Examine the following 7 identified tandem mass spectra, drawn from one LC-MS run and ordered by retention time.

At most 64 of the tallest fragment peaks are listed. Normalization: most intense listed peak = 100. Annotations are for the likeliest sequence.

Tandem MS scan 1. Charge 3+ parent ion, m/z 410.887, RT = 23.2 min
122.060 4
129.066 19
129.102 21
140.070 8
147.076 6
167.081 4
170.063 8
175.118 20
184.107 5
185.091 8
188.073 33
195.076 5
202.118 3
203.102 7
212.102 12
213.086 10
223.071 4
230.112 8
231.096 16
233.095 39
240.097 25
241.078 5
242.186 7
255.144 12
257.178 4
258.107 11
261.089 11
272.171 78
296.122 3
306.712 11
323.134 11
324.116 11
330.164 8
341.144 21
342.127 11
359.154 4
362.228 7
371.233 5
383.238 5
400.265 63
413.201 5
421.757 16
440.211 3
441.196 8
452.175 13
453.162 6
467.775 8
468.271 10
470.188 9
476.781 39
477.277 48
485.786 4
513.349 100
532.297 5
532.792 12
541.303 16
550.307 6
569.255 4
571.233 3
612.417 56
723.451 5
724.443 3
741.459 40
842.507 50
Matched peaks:
- y1+, 175.12
- y2+, 272.17
- y3+, 400.27
- y4+, 513.35
- y4++, 257.18
- y5+, 612.42
- y5++, 306.71
- y6+, 741.46
- y6++, 371.23
- y7+, 842.51
- y7++, 421.76
- y8++, 485.79
- y9++, 550.31
- b2+, 261.09
- y2-NH3+, 255.14
- y3-NH3+, 383.24
- y6-H2O+, 723.45
- y6-H2O++, 362.23
- y8-H2O++, 476.78
- y8-NH3++, 477.28
- y9-H2O++, 541.30
- a2+, 233.10
- internal QT-CO, 202.12
- internal TE-CO, 203.10
- internal QT-H2O, 212.10
- internal TE-H2O, 213.09
- internal QT, 230.11
- internal TE, 231.10
- internal EQ-H2O, 240.10
- internal LK, 242.19
- internal EQ, 258.11
- internal TEV, 330.16
- internal EQT-H2O, 341.14
- internal EQT, 359.15
Peptide call: MEQTEVLKPR
Confidence: 99%
Elemental formula: C52H91N15O17S | Calculated mass: 1229.6438 Da

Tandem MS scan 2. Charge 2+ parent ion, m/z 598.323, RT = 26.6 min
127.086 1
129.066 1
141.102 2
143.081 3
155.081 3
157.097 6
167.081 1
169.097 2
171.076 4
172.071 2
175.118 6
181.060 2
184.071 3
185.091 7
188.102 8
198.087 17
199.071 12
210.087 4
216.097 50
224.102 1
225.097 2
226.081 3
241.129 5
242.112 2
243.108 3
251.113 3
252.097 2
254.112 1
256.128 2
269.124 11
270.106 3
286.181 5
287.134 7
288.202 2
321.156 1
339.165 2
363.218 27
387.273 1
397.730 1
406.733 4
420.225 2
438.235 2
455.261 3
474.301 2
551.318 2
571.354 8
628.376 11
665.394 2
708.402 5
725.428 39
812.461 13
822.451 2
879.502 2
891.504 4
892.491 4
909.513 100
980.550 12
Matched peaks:
- y1+, 175.12
- y2+, 288.20
- y3+, 387.27
- y4+, 474.30
- y5+, 571.35
- y6+, 628.38
- y7+, 725.43
- y7++, 363.22
- y8+, 812.46
- y8++, 406.73
- y9+, 909.51
- y9++, 455.26
- y10+, 980.55
- b2+, 216.10
- b3+, 287.13
- y7-NH3+, 708.40
- y8-H2O++, 397.73
- y9-H2O+, 891.50
- y9-NH3+, 892.49
- b2-H2O+, 198.09
- b2-NH3+, 199.07
- b3-H2O+, 269.12
- b3-NH3+, 270.11
- a2+, 188.10
- internal PG-CO, 127.09
- internal AP-CO, 141.10
- internal PG, 155.08
- internal PS-CO, 157.10
- internal PS-H2O, 167.08
- internal AP, 169.10
- internal PS, 185.09
- internal SPG-H2O, 224.10
- internal SPG, 242.11
- internal APS, 256.13
- internal PSPG, 339.17
- internal PGPSV, 438.24
- internal PGPSVI, 551.32
Peptide call: NTAPSPGPSVIR
Confidence: 99%
Elemental formula: C51H86N16O17 | Calculated mass: 1194.6357 Da

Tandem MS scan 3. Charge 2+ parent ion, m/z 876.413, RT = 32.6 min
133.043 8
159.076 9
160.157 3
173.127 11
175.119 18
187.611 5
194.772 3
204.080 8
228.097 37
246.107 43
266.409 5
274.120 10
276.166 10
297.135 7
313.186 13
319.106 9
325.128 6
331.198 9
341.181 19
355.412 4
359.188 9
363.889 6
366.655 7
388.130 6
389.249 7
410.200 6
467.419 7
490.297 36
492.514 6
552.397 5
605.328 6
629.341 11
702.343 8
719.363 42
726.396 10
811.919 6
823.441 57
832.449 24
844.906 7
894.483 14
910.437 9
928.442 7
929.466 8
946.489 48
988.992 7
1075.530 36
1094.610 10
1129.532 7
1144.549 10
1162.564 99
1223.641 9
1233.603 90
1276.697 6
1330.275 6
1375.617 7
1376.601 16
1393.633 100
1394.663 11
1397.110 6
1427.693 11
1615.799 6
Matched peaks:
- y1+, 175.12
- y2+, 276.17
- y3+, 389.25
- y4+, 490.30
- y5+, 605.33
- y6+, 719.36
- y7+, 832.45
- y8+, 946.49
- y9+, 1075.53
- y10+, 1162.56
- y11+, 1233.60
- y12+, 1393.63
- b2+, 159.08
- b3+, 246.11
- b4+, 359.19
- y6-NH3+, 702.34
- y8-NH3+, 929.47
- y10-H2O+, 1144.55
- y12-H2O+, 1375.62
- y12-NH3+, 1376.60
- b3-H2O+, 228.10
- b4-H2O+, 341.18
- a4+, 331.20
- internal IC[Carbamidomethyl], 274.12
- internal C[Carbamidomethyl]AS, 319.11
- immonium C(cam), 133.04
Peptide call: TGSIC[Carbamidomethyl]ASENINDTLTR
Confidence: 99%
Elemental formula: C69H118N22O29S | Calculated mass: 1750.8156 Da

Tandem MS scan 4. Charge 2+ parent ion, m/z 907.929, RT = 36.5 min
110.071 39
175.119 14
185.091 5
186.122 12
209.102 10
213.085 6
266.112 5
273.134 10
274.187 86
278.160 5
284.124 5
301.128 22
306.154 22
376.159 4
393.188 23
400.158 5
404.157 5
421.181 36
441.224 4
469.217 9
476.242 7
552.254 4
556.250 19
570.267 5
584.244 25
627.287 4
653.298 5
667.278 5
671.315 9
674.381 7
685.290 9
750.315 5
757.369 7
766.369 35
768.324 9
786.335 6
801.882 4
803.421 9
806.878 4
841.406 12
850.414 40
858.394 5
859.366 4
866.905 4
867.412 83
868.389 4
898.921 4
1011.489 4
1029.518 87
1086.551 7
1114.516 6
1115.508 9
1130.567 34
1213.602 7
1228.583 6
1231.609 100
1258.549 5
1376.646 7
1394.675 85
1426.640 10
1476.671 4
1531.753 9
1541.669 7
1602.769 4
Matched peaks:
- y1+, 175.12
- y2+, 274.19
- y4+, 476.24
- y6+, 674.38
- y7+, 803.42
- y9+, 1029.52
- y10+, 1130.57
- y11+, 1231.61
- y12+, 1394.68
- y13++, 766.37
- y14+, 1602.77
- y14++, 801.88
- y15++, 850.41
- b2+, 213.09
- b3+, 284.12
- b4+, 421.18
- b5+, 584.24
- b6+, 685.29
- b7+, 786.34
- b13+, 1426.64
- b14+, 1541.67
- y11-H2O+, 1213.60
- y13-H2O++, 757.37
- y15-H2O++, 841.41
- b3-H2O+, 266.11
- b6-H2O+, 667.28
- b7-H2O+, 768.32
- a2+, 185.09
- a4+, 393.19
- a5+, 556.25
- precursor-H2O++, 898.92
- internal AH, 209.10
- internal HY-CO, 273.13
- internal HY, 301.13
- internal PAH, 306.15
- internal PAHY, 469.22
- internal PAHYT, 570.27
- internal PAHYTT, 671.32
- immonium H, 110.07
Peptide call: DPAHYTTPEEVVSDVR
Confidence: 99%
Elemental formula: C78H119N21O29 | Calculated mass: 1813.8483 Da

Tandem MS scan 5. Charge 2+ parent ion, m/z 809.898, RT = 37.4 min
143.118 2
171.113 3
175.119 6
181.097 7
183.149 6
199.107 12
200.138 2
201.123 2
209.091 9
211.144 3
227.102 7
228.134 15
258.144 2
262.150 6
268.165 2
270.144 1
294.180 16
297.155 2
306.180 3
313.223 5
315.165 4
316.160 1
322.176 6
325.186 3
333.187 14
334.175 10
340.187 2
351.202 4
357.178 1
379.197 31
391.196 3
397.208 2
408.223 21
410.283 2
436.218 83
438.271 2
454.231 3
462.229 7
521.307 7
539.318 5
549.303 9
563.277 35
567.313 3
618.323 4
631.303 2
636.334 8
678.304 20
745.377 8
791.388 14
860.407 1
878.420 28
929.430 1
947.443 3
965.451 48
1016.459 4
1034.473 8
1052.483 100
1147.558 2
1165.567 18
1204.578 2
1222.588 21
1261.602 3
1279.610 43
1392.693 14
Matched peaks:
- y1+, 175.12
- y2+, 262.15
- y3+, 333.19
- y4+, 462.23
- y5+, 563.28
- y6+, 678.30
- y7+, 791.39
- y8+, 878.42
- y9+, 965.45
- y10+, 1052.48
- y11+, 1165.57
- y12+, 1222.59
- y13+, 1279.61
- y14+, 1392.69
- y15++, 745.38
- b2+, 227.10
- b3+, 340.19
- b4+, 397.21
- b5+, 454.23
- b6+, 567.31
- y3-NH3+, 316.16
- y8-H2O+, 860.41
- y9-H2O+, 947.44
- y10-H2O+, 1034.47
- y11-H2O+, 1147.56
- y12-H2O+, 1204.58
- y13-H2O+, 1261.60
- y13-H2O++, 631.30
- b2-H2O+, 209.09
- b3-H2O+, 322.18
- b4-H2O+, 379.20
- b5-H2O+, 436.22
- b6-H2O+, 549.30
- b7-H2O+, 636.33
- a2+, 199.11
- a6+, 539.32
- internal LG-CO, 143.12
- internal LG, 171.11
- internal PL-CO, 183.15
- internal LS, 201.12
- internal PL, 211.14
- internal LGG, 228.13
- internal GLS, 258.14
- internal PLG, 268.17
- internal GGLS, 315.17
- internal PLGG, 325.19
- internal PLGGL, 438.27
Peptide call: EPLGGLSSSLDTEASR
Confidence: 99%
Elemental formula: C66H111N19O28 | Calculated mass: 1617.7846 Da

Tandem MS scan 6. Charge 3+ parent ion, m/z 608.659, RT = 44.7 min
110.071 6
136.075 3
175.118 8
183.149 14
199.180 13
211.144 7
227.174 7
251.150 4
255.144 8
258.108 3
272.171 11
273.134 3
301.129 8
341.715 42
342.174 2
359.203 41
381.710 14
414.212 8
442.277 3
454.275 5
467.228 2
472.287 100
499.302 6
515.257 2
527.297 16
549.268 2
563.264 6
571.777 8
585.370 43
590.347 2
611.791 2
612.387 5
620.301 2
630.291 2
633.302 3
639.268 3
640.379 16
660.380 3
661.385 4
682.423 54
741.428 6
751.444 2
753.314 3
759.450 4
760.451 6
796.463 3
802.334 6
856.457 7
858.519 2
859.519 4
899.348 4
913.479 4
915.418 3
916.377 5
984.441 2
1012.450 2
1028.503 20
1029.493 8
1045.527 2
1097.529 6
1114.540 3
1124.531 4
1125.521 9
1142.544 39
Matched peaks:
- y1+, 175.12
- y2+, 272.17
- y3+, 359.20
- y4+, 472.29
- y5+, 585.37
- y6+, 682.42
- y6++, 341.72
- y7+, 796.46
- b2+, 227.17
- b4+, 527.30
- b5+, 640.38
- b6+, 741.43
- b7+, 856.46
- b8+, 913.48
- b9+, 1028.50
- b10+, 1142.54
- b10++, 571.78
- b11++, 620.30
- y2-NH3+, 255.14
- y3-NH3+, 342.17
- y4-H2O+, 454.28
- b10-H2O+, 1124.53
- b10-NH3+, 1125.52
- b10-NH3++, 563.26
- b11-NH3++, 611.79
- a2+, 199.18
- a4+, 499.30
- a5+, 612.39
- internal PL-CO, 183.15
- internal PL, 211.14
- internal HI, 251.15
- internal YH-CO, 273.13
- internal YH, 301.13
- internal LYH, 414.21
- internal YHIT, 515.26
- immonium H, 110.07
- immonium Y, 136.08
Peptide call: LLYHITDGDNPLLSPR
Confidence: 99%
Elemental formula: C82H130N22O25 | Calculated mass: 1822.9577 Da

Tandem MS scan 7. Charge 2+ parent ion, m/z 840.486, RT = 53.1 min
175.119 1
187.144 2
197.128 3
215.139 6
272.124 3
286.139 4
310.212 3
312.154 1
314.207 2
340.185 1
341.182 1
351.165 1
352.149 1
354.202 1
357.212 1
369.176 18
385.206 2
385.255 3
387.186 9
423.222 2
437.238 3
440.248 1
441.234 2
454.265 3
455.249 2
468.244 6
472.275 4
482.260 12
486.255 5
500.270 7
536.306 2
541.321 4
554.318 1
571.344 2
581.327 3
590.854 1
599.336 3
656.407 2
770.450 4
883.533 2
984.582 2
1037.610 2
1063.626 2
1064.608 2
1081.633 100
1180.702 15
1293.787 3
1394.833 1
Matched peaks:
- y1+, 175.12
- y3+, 385.26
- y6+, 656.41
- y7+, 770.45
- y8+, 883.53
- y9+, 984.58
- y10+, 1081.63
- y10++, 541.32
- y11+, 1180.70
- y11++, 590.85
- y12+, 1293.79
- y13+, 1394.83
- b3+, 286.14
- b4+, 387.19
- b5+, 500.27
- b6+, 599.34
- y10-H2O+, 1063.63
- y10-NH3+, 1064.61
- b4-H2O+, 369.18
- b5-H2O+, 482.26
- b6-H2O+, 581.33
- a5+, 472.28
- a6+, 571.34
- internal IT-CO, 187.14
- internal VP, 197.13
- internal IT, 215.14
- internal LVP, 310.21
- internal TLV, 314.21
Peptide call: GDITLVPTINGTLPIR
Confidence: 99%
Elemental formula: C75H130N20O23 | Calculated mass: 1678.9618 Da

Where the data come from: Recorded for this sample: run type: standard. Ion dissociation was performed by HCD. Source: synthetic peptides.